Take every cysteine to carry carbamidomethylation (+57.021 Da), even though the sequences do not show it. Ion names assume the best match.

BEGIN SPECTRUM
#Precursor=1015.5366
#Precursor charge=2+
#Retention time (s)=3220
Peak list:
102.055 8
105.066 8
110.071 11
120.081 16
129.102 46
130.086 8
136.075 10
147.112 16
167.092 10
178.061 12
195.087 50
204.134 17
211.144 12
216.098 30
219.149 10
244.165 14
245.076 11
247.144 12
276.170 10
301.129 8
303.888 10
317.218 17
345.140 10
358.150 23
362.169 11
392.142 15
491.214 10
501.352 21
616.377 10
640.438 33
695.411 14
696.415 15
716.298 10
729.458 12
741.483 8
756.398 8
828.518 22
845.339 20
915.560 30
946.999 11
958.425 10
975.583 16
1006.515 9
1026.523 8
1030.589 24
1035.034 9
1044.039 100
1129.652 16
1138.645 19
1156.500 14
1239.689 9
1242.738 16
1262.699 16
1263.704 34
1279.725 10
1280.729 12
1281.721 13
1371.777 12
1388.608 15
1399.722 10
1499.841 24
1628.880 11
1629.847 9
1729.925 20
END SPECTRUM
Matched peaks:
mz,ion
129.102,y1-H2O
915.560,y8
1030.589,y9
1499.841,y14
828.518,y7
501.352,y4
1729.925,y16
1129.652,y10
1242.738,y11
147.112,y1
729.458,y6
1371.777,y12
110.071,immonium H
946.999,y17++
1628.880,y15
136.075,immonium Y
616.377,y5
1006.515,prec-H2O++
130.086,y1-NH3
301.129,b2
102.055,immonium E
Candidate sequences: {"HYTEGAELVDSVLDVVRK": 0.90}
Modifications: none; Monoisotopic mass: 2029.0480 Da; Precursor mass error: +5.2 ppm; Explained intensity: 32%

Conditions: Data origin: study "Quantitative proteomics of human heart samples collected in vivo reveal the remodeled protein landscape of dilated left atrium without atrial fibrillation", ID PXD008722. Material from Homo sapiens was analysed. Sample conditions: material: right atrium biopsy; clinical group: mitral valve regurgitation; fraction: 2. Proteins were cut into peptides with trypsin. The measurements used Q Exactive as the mass spectrometer and HCD for fragmentation.